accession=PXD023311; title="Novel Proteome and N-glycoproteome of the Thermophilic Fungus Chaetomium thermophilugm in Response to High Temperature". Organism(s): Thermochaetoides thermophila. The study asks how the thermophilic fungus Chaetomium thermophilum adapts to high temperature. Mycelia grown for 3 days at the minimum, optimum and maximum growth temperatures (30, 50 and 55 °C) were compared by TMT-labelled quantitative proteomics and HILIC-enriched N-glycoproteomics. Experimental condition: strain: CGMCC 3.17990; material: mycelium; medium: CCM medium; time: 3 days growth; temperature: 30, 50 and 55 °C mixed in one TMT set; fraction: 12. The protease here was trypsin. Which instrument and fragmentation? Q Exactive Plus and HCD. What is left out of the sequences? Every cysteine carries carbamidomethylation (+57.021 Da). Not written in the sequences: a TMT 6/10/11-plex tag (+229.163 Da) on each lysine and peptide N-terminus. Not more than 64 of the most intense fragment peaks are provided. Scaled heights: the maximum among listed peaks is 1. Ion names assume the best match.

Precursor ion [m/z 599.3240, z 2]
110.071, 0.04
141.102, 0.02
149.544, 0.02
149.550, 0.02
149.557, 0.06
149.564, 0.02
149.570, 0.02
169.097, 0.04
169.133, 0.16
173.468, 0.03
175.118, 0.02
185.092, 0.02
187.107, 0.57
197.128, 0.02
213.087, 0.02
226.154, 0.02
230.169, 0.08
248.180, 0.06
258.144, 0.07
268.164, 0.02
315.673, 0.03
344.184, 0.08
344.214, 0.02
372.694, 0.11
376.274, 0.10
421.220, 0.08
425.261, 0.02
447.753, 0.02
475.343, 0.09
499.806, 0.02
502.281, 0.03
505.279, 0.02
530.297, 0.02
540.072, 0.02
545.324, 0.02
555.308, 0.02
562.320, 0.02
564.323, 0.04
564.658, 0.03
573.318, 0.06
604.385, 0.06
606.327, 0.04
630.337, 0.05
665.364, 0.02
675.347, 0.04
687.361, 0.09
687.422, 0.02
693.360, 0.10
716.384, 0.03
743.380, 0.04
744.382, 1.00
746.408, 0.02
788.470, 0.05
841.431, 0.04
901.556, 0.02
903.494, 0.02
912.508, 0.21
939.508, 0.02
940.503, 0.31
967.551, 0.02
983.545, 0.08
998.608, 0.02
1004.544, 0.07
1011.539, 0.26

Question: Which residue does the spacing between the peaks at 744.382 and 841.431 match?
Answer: Here the gap is 97.049, a match for proline (P) with its residue mass of 97.053.

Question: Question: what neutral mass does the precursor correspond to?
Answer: The m/z less the proton mass (1.00728), all multiplied by 2, is 1196.633 Da.

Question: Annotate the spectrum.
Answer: 744.382 -> b8, 187.107 -> y2, 940.503 -> b10, 1011.539 -> b11, 912.508 -> a10, 169.133 -> int(PV-CO), 687.361 -> b7, 983.545 -> a11, 230.169 -> whole tag, 258.144 -> y3, 573.318 -> b5, 630.337 -> b6, 169.097 -> y2-H2O, 841.431 -> b9, 502.281 -> b4, 716.384 -> a8, 344.214 -> b2, 545.324 -> a5, 268.164 -> int(PVA), 197.128 -> int(PV), 555.308 -> b5-H2O

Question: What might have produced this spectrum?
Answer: GGGTAGGGPVAPA (0.99)

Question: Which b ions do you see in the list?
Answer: b2, b4, b5, b6, b7, b8, b9, b10 and b11.

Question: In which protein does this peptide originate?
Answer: Chromosome transmission fidelity protein 4 (CTHT_0005470, G0RY54, Chaetomium thermophilum), residues 393 to 405.

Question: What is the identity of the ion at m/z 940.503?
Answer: Assignment for m/z 940.503: b10, i.e. the first 10 residues (GGGTAGGGPV), charge 1+.

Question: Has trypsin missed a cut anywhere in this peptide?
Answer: No, none.